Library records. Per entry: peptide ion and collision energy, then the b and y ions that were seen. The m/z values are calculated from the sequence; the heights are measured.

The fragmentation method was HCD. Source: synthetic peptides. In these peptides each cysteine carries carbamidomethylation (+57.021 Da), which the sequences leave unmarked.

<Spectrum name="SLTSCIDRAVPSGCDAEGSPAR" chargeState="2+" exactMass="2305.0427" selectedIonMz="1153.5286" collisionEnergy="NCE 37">
<data>
<ion peak_mz="687.34" intensity="999" annotation="y7"/>
<ion peak_mz="487.26" intensity="571" annotation="y5"/>
<ion peak_mz="1203.51" intensity="563" annotation="y12"/>
<ion peak_mz="765.36" intensity="542" annotation="y15++"/>
<ion peak_mz="175.12" intensity="467" annotation="y1"/>
<ion peak_mz="1103.55" intensity="225" annotation="b10"/>
<ion peak_mz="343.21" intensity="209" annotation="y3"/>
<ion peak_mz="201.12" intensity="176" annotation="b2"/>
<ion peak_mz="1619.72" intensity="144" annotation="b15"/>
<ion peak_mz="933.45" intensity="139" annotation="b8"/>
<ion peak_mz="1004.48" intensity="115" annotation="b9"/>
<ion peak_mz="1373.61" intensity="114" annotation="y14"/>
<ion peak_mz="1302.57" intensity="101" annotation="y13"/>
<ion peak_mz="302.17" intensity="93" annotation="b3"/>
<ion peak_mz="430.24" intensity="81" annotation="y4"/>
<ion peak_mz="802.37" intensity="72" annotation="y8"/>
<ion peak_mz="959.43" intensity="48" annotation="y18++"/>
</data>
</Spectrum>

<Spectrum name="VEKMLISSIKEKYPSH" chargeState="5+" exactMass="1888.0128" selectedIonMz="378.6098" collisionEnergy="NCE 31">
<data>
<ion peak_mz="156.08" intensity="999" annotation="y1"/>
<ion peak_mz="340.16" intensity="726" annotation="y3"/>
<ion peak_mz="588.31" intensity="418" annotation="y10++"/>
<ion peak_mz="243.11" intensity="314" annotation="y2"/>
<ion peak_mz="444.73" intensity="222" annotation="y7++"/>
<ion peak_mz="503.22" intensity="159" annotation="y4"/>
<ion peak_mz="760.36" intensity="153" annotation="y6"/>
<ion peak_mz="544.79" intensity="139" annotation="y9++"/>
<ion peak_mz="888.46" intensity="115" annotation="y7"/>
<ion peak_mz="501.27" intensity="113" annotation="y8++"/>
<ion peak_mz="631.32" intensity="91" annotation="y5"/>
<ion peak_mz="170.58" intensity="70" annotation="y3++"/>
<ion peak_mz="488.25" intensity="67" annotation="b4"/>
<ion peak_mz="644.85" intensity="53" annotation="y11++"/>
<ion peak_mz="392.54" intensity="49" annotation="y10+++"/>
<ion peak_mz="601.34" intensity="48" annotation="b5"/>
<ion peak_mz="229.12" intensity="45" annotation="b2"/>
<ion peak_mz="357.21" intensity="24" annotation="b3"/>
<ion peak_mz="252.12" intensity="21" annotation="y4++"/>
<ion peak_mz="363.53" intensity="18" annotation="y9+++"/>
<ion peak_mz="701.39" intensity="16" annotation="y12++"/>
<ion peak_mz="517.29" intensity="12" annotation="b13+++"/>
<ion peak_mz="316.16" intensity="12" annotation="y5++"/>
<ion peak_mz="244.63" intensity="9" annotation="b4++"/>
<ion peak_mz="430.23" intensity="9" annotation="y11+++"/>
</data>
</Spectrum>

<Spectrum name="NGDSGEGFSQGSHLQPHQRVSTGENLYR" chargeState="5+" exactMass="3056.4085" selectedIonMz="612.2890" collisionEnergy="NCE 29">
<data>
<ion peak_mz="765.38" intensity="999" annotation="y20+++"/>
<ion peak_mz="833.41" intensity="790" annotation="y22+++"/>
<ion peak_mz="693.69" intensity="479" annotation="y18+++"/>
<ion peak_mz="778.90" intensity="475" annotation="y13++"/>
<ion peak_mz="694.35" intensity="402" annotation="y5"/>
<ion peak_mz="172.07" intensity="309" annotation="b2"/>
<ion peak_mz="736.37" intensity="208" annotation="y19+++"/>
<ion peak_mz="814.41" intensity="201" annotation="y21+++"/>
<ion peak_mz="730.37" intensity="186" annotation="y12++"/>
<ion peak_mz="895.44" intensity="156" annotation="y24+++"/>
<ion peak_mz="645.67" intensity="134" annotation="y16+++"/>
<ion peak_mz="842.93" intensity="133" annotation="y14++"/>
<ion peak_mz="287.10" intensity="133" annotation="b3"/>
<ion peak_mz="661.84" intensity="130" annotation="y11++"/>
<ion peak_mz="175.12" intensity="125" annotation="y1"/>
<ion peak_mz="876.43" intensity="114" annotation="y23+++"/>
<ion peak_mz="565.31" intensity="102" annotation="y4"/>
<ion peak_mz="338.18" intensity="98" annotation="y2"/>
<ion peak_mz="674.68" intensity="73" annotation="y17+++"/>
<ion peak_mz="1040.03" intensity="71" annotation="y18++"/>
<ion peak_mz="519.60" intensity="66" annotation="y13+++"/>
<ion peak_mz="597.81" intensity="61" annotation="y10++"/>
<ion peak_mz="487.25" intensity="51" annotation="y12+++"/>
<ion peak_mz="599.98" intensity="48" annotation="y15+++"/>
<ion peak_mz="374.13" intensity="33" annotation="b4"/>
</data>
</Spectrum>

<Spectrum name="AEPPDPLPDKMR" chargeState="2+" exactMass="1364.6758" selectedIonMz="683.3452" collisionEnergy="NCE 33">
<data>
<ion peak_mz="583.31" intensity="999" annotation="y10++"/>
<ion peak_mz="856.47" intensity="411" annotation="y7"/>
<ion peak_mz="534.78" intensity="148" annotation="y9++"/>
<ion peak_mz="646.33" intensity="127" annotation="y5"/>
<ion peak_mz="434.25" intensity="110" annotation="y3"/>
<ion peak_mz="1068.55" intensity="109" annotation="y9"/>
<ion peak_mz="428.74" intensity="98" annotation="y7++"/>
<ion peak_mz="175.12" intensity="97" annotation="y1"/>
<ion peak_mz="1165.60" intensity="59" annotation="y10"/>
<ion peak_mz="971.50" intensity="57" annotation="y8"/>
<ion peak_mz="201.09" intensity="43" annotation="b2"/>
<ion peak_mz="486.25" intensity="34" annotation="y8++"/>
<ion peak_mz="759.42" intensity="19" annotation="y6"/>
</data>
</Spectrum>

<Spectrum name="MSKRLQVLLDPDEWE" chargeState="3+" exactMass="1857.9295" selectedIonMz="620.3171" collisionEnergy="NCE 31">
<data>
<ion peak_mz="763.41" intensity="999" annotation="b13++"/>
<ion peak_mz="592.84" intensity="912" annotation="b10++"/>
<ion peak_mz="148.06" intensity="833" annotation="y1"/>
<ion peak_mz="334.14" intensity="540" annotation="y2"/>
<ion peak_mz="1184.68" intensity="534" annotation="b10"/>
<ion peak_mz="698.88" intensity="487" annotation="b12++"/>
<ion peak_mz="1069.66" intensity="229" annotation="b9"/>
<ion peak_mz="478.79" intensity="175" annotation="b8++"/>
<ion peak_mz="535.33" intensity="159" annotation="b9++"/>
<ion peak_mz="956.57" intensity="148" annotation="b8"/>
<ion peak_mz="843.49" intensity="127" annotation="b7"/>
<ion peak_mz="856.45" intensity="109" annotation="b14++"/>
<ion peak_mz="744.42" intensity="79" annotation="b6"/>
<ion peak_mz="422.25" intensity="59" annotation="b7++"/>
<ion peak_mz="616.36" intensity="31" annotation="b5"/>
<ion peak_mz="503.28" intensity="28" annotation="b4"/>
<ion peak_mz="219.08" intensity="22" annotation="b2"/>
</data>
</Spectrum>

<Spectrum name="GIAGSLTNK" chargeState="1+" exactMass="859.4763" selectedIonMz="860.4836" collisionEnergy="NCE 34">
<data>
<ion peak_mz="362.20" intensity="999" annotation="y3"/>
<ion peak_mz="261.16" intensity="701" annotation="y2"/>
<ion peak_mz="147.11" intensity="487" annotation="y1"/>
<ion peak_mz="475.29" intensity="331" annotation="y4"/>
<ion peak_mz="386.20" intensity="316" annotation="b5"/>
<ion peak_mz="619.34" intensity="216" annotation="y6"/>
<ion peak_mz="690.38" intensity="148" annotation="y7"/>
<ion peak_mz="242.15" intensity="142" annotation="b3"/>
<ion peak_mz="171.11" intensity="121" annotation="b2"/>
<ion peak_mz="299.17" intensity="112" annotation="b4"/>
<ion peak_mz="562.32" intensity="85" annotation="y5"/>
<ion peak_mz="499.29" intensity="83" annotation="b6"/>
<ion peak_mz="600.34" intensity="70" annotation="b7"/>
</data>
</Spectrum>

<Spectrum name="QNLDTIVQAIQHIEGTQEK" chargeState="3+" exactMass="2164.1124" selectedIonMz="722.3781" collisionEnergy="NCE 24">
<data>
<ion peak_mz="740.89" intensity="999" annotation="y13++"/>
<ion peak_mz="905.47" intensity="684" annotation="y16++"/>
<ion peak_mz="962.01" intensity="471" annotation="y17++"/>
<ion peak_mz="691.36" intensity="394" annotation="y12++"/>
<ion peak_mz="797.43" intensity="372" annotation="y14++"/>
<ion peak_mz="847.96" intensity="367" annotation="y15++"/>
<ion peak_mz="627.33" intensity="199" annotation="y11++"/>
<ion peak_mz="243.11" intensity="136" annotation="b2"/>
<ion peak_mz="147.11" intensity="135" annotation="y1"/>
<ion peak_mz="1019.03" intensity="113" annotation="y18++"/>
<ion peak_mz="591.81" intensity="111" annotation="y10++"/>
<ion peak_mz="804.41" intensity="101" annotation="y7"/>
<ion peak_mz="356.19" intensity="89" annotation="b3"/>
<ion peak_mz="941.47" intensity="83" annotation="y8"/>
<ion peak_mz="562.28" intensity="68" annotation="y5"/>
<ion peak_mz="1069.53" intensity="57" annotation="y9"/>
<ion peak_mz="1182.61" intensity="52" annotation="y10"/>
<ion peak_mz="276.16" intensity="46" annotation="y2"/>
<ion peak_mz="471.24" intensity="45" annotation="y8++"/>
<ion peak_mz="1253.65" intensity="43" annotation="y11"/>
<ion peak_mz="685.35" intensity="37" annotation="b6"/>
</data>
</Spectrum>

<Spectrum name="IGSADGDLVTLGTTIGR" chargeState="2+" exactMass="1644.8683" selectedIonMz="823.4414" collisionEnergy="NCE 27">
<data>
<ion peak_mz="818.47" intensity="999" annotation="y8"/>
<ion peak_mz="604.34" intensity="570" annotation="y6"/>
<ion peak_mz="917.54" intensity="496" annotation="y9"/>
<ion peak_mz="717.43" intensity="264" annotation="y7"/>
<ion peak_mz="1202.67" intensity="225" annotation="y12"/>
<ion peak_mz="1030.63" intensity="224" annotation="y10"/>
<ion peak_mz="1317.70" intensity="184" annotation="y13"/>
<ion peak_mz="616.26" intensity="183" annotation="b7"/>
<ion peak_mz="444.21" intensity="152" annotation="b5"/>
<ion peak_mz="232.14" intensity="149" annotation="y2"/>
<ion peak_mz="446.27" intensity="111" annotation="y4"/>
<ion peak_mz="729.34" intensity="105" annotation="b8"/>
<ion peak_mz="828.41" intensity="102" annotation="b9"/>
<ion peak_mz="1145.65" intensity="90" annotation="y11"/>
<ion peak_mz="258.14" intensity="84" annotation="b3"/>
<ion peak_mz="547.32" intensity="82" annotation="y5"/>
<ion peak_mz="171.11" intensity="66" annotation="b2"/>
<ion peak_mz="345.22" intensity="51" annotation="y3"/>
<ion peak_mz="329.18" intensity="43" annotation="b4"/>
<ion peak_mz="1388.74" intensity="37" annotation="y14"/>
<ion peak_mz="929.46" intensity="37" annotation="b10"/>
<ion peak_mz="1532.79" intensity="36" annotation="y16"/>
<ion peak_mz="501.23" intensity="29" annotation="b6"/>
<ion peak_mz="1042.54" intensity="27" annotation="b11"/>
<ion peak_mz="766.90" intensity="26" annotation="y16++"/>
<ion peak_mz="175.12" intensity="25" annotation="y1"/>
<ion peak_mz="1475.77" intensity="18" annotation="y15"/>
<ion peak_mz="738.39" intensity="17" annotation="y15++"/>
<ion peak_mz="694.87" intensity="13" annotation="y14++"/>
<ion peak_mz="1099.56" intensity="8" annotation="b12"/>
<ion peak_mz="1200.61" intensity="6" annotation="b13"/>
<ion peak_mz="1301.66" intensity="3" annotation="b14"/>
<ion peak_mz="1414.74" intensity="3" annotation="b15"/>
</data>
</Spectrum>

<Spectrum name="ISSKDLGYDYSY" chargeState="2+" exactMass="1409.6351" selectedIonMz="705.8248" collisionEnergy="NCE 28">
<data>
<ion peak_mz="269.11" intensity="999" annotation="y2"/>
<ion peak_mz="979.47" intensity="929" annotation="b9"/>
<ion peak_mz="182.08" intensity="530" annotation="y1"/>
<ion peak_mz="1142.54" intensity="331" annotation="b10"/>
<ion peak_mz="864.45" intensity="242" annotation="b8"/>
<ion peak_mz="490.24" intensity="198" annotation="b9++"/>
<ion peak_mz="1297.56" intensity="178" annotation="y11"/>
<ion peak_mz="644.36" intensity="177" annotation="b6"/>
<ion peak_mz="201.12" intensity="162" annotation="b2"/>
<ion peak_mz="1210.53" intensity="148" annotation="y10"/>
<ion peak_mz="531.28" intensity="145" annotation="b5"/>
<ion peak_mz="1229.57" intensity="118" annotation="b11"/>
<ion peak_mz="615.29" intensity="88" annotation="b11++"/>
<ion peak_mz="432.18" intensity="86" annotation="y3"/>
<ion peak_mz="701.38" intensity="85" annotation="b7"/>
<ion peak_mz="571.77" intensity="46" annotation="b10++"/>
<ion peak_mz="416.25" intensity="27" annotation="b4"/>
<ion peak_mz="547.20" intensity="23" annotation="y4"/>
<ion peak_mz="1123.49" intensity="21" annotation="y9"/>
<ion peak_mz="767.29" intensity="19" annotation="y6"/>
<ion peak_mz="880.37" intensity="16" annotation="y7"/>
<ion peak_mz="710.27" intensity="14" annotation="y5"/>
</data>
</Spectrum>

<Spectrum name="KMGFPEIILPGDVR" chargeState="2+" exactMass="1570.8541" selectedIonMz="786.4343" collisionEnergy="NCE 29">
<data>
<ion peak_mz="1108.64" intensity="999" annotation="y10"/>
<ion peak_mz="274.19" intensity="822" annotation="y2"/>
<ion peak_mz="464.23" intensity="259" annotation="b4"/>
<ion peak_mz="1298.68" intensity="232" annotation="b12"/>
<ion peak_mz="543.29" intensity="228" annotation="y5"/>
<ion peak_mz="1312.73" intensity="181" annotation="y12"/>
<ion peak_mz="1029.58" intensity="158" annotation="b9"/>
<ion peak_mz="769.46" intensity="156" annotation="y7"/>
<ion peak_mz="656.37" intensity="147" annotation="y6"/>
<ion peak_mz="882.54" intensity="118" annotation="y8"/>
<ion peak_mz="916.50" intensity="103" annotation="b8"/>
<ion peak_mz="803.41" intensity="92" annotation="b7"/>
<ion peak_mz="1443.77" intensity="87" annotation="y13"/>
<ion peak_mz="554.82" intensity="67" annotation="y10++"/>
<ion peak_mz="1011.58" intensity="66" annotation="y9"/>
<ion peak_mz="175.12" intensity="56" annotation="y1"/>
<ion peak_mz="1255.70" intensity="41" annotation="y11"/>
<ion peak_mz="260.14" intensity="34" annotation="b2"/>
<ion peak_mz="690.33" intensity="32" annotation="b6"/>
<ion peak_mz="317.16" intensity="31" annotation="b3"/>
<ion peak_mz="722.39" intensity="21" annotation="y13++"/>
<ion peak_mz="628.36" intensity="21" annotation="y11++"/>
<ion peak_mz="561.29" intensity="9" annotation="b5"/>
<ion peak_mz="1397.75" intensity="8" annotation="b13"/>
</data>
</Spectrum>

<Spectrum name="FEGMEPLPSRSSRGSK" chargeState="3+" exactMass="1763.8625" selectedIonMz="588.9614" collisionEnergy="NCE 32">
<data>
<ion peak_mz="744.88" intensity="999" annotation="y14++"/>
<ion peak_mz="586.33" intensity="414" annotation="y11++"/>
<ion peak_mz="809.40" intensity="192" annotation="y15++"/>
<ion peak_mz="277.12" intensity="168" annotation="b2"/>
<ion peak_mz="650.85" intensity="155" annotation="y12++"/>
<ion peak_mz="334.14" intensity="109" annotation="b3"/>
<ion peak_mz="716.37" intensity="74" annotation="y13++"/>
<ion peak_mz="481.26" intensity="40" annotation="y9++"/>
<ion peak_mz="147.11" intensity="17" annotation="y1"/>
<ion peak_mz="621.33" intensity="12" annotation="y6"/>
<ion peak_mz="537.80" intensity="9" annotation="y10++"/>
<ion peak_mz="291.17" intensity="8" annotation="y3"/>
<ion peak_mz="737.86" intensity="7" annotation="b13++"/>
<ion peak_mz="594.22" intensity="6" annotation="b5"/>
<ion peak_mz="465.18" intensity="5" annotation="b4"/>
</data>
</Spectrum>

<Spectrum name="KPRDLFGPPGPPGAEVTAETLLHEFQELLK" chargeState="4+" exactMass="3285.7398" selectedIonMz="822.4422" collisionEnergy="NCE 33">
<data>
<ion peak_mz="456.26" intensity="999" annotation="b8++"/>
<ion peak_mz="741.39" intensity="636" annotation="y20+++"/>
<ion peak_mz="533.30" intensity="635" annotation="b10++"/>
<ion peak_mz="814.46" intensity="473" annotation="b7"/>
<ion peak_mz="1063.06" intensity="445" annotation="y19++"/>
<ion peak_mz="1065.58" intensity="384" annotation="b10"/>
<ion peak_mz="581.82" intensity="346" annotation="b11++"/>
<ion peak_mz="1188.63" intensity="320" annotation="y22++"/>
<ion peak_mz="825.10" intensity="282" annotation="y23+++"/>
<ion peak_mz="1111.59" intensity="279" annotation="y20++"/>
<ion peak_mz="1043.55" intensity="212" annotation="y8"/>
<ion peak_mz="504.78" intensity="210" annotation="b9++"/>
<ion peak_mz="522.28" intensity="181" annotation="y8++"/>
<ion peak_mz="757.44" intensity="145" annotation="b6"/>
<ion peak_mz="407.73" intensity="134" annotation="b7++"/>
<ion peak_mz="1140.10" intensity="130" annotation="y21++"/>
<ion peak_mz="906.49" intensity="129" annotation="y7"/>
<ion peak_mz="147.11" intensity="123" annotation="y1"/>
<ion peak_mz="260.20" intensity="92" annotation="y2"/>
<ion peak_mz="972.16" intensity="89" annotation="b27+++"/>
<ion peak_mz="524.29" intensity="87" annotation="y13+++"/>
<ion peak_mz="1014.54" intensity="85" annotation="y18++"/>
<ion peak_mz="777.45" intensity="85" annotation="y6"/>
<ion peak_mz="758.90" intensity="79" annotation="b15++"/>
<ion peak_mz="1156.64" intensity="67" annotation="y9"/>
<ion peak_mz="373.28" intensity="63" annotation="y3"/>
<ion peak_mz="911.51" intensity="63" annotation="b8"/>
<ion peak_mz="694.38" intensity="61" annotation="b14++"/>
<ion peak_mz="685.89" intensity="59" annotation="y11++"/>
<ion peak_mz="658.86" intensity="57" annotation="b13++"/>
<ion peak_mz="844.11" intensity="55" annotation="y24+++"/>
<ion peak_mz="1122.60" intensity="55" annotation="b22++"/>
<ion peak_mz="794.43" intensity="54" annotation="b23+++"/>
<ion peak_mz="837.44" intensity="54" annotation="b24+++"/>
<ion peak_mz="578.82" intensity="53" annotation="y9++"/>
<ion peak_mz="950.51" intensity="53" annotation="y16++"/>
<ion peak_mz="808.43" intensity="52" annotation="b16++"/>
<ion peak_mz="1009.52" intensity="49" annotation="b20++"/>
<ion peak_mz="709.04" intensity="46" annotation="y19+++"/>
<ion peak_mz="792.75" intensity="46" annotation="y22+++"/>
<ion peak_mz="959.00" intensity="45" annotation="b19++"/>
<ion peak_mz="502.32" intensity="45" annotation="y4"/>
<ion peak_mz="497.28" intensity="42" annotation="b4"/>
<ion peak_mz="836.45" intensity="42" annotation="y14++"/>
<ion peak_mz="885.99" intensity="41" annotation="y15++"/>
<ion peak_mz="1066.06" intensity="41" annotation="b21++"/>
<ion peak_mz="894.48" intensity="38" annotation="b18++"/>
<ion peak_mz="858.96" intensity="36" annotation="b17++"/>
<ion peak_mz="986.03" intensity="35" annotation="y17++"/>
<ion peak_mz="750.41" intensity="32" annotation="y12++"/>
<ion peak_mz="610.37" intensity="31" annotation="b5"/>
<ion peak_mz="1370.77" intensity="29" annotation="y11"/>
<ion peak_mz="226.15" intensity="27" annotation="b2"/>
<ion peak_mz="1269.72" intensity="26" annotation="y10"/>
<ion peak_mz="379.22" intensity="24" annotation="b6++"/>
<ion peak_mz="785.93" intensity="24" annotation="y13++"/>
<ion peak_mz="929.15" intensity="21" annotation="b26+++"/>
<ion peak_mz="382.26" intensity="20" annotation="b3"/>
<ion peak_mz="1047.55" intensity="19" annotation="b29+++"/>
<ion peak_mz="1499.81" intensity="19" annotation="y12"/>
<ion peak_mz="1008.56" intensity="18" annotation="b9"/>
<ion peak_mz="1671.90" intensity="17" annotation="y14"/>
<ion peak_mz="635.36" intensity="17" annotation="y10++"/>
<ion peak_mz="590.99" intensity="17" annotation="y15+++"/>
<ion peak_mz="187.14" intensity="13" annotation="y3++"/>
<ion peak_mz="673.35" intensity="12" annotation="b20+++"/>
<ion peak_mz="539.29" intensity="9" annotation="b16+++"/>
</data>
</Spectrum>

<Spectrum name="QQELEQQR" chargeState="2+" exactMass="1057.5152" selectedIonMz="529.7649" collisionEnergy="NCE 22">
<data>
<ion peak_mz="560.28" intensity="999" annotation="y4"/>
<ion peak_mz="802.41" intensity="677" annotation="y6"/>
<ion peak_mz="175.12" intensity="612" annotation="y1"/>
<ion peak_mz="431.24" intensity="513" annotation="y3"/>
<ion peak_mz="303.18" intensity="427" annotation="y2"/>
<ion peak_mz="673.36" intensity="419" annotation="y5"/>
<ion peak_mz="257.12" intensity="125" annotation="b2"/>
</data>
</Spectrum>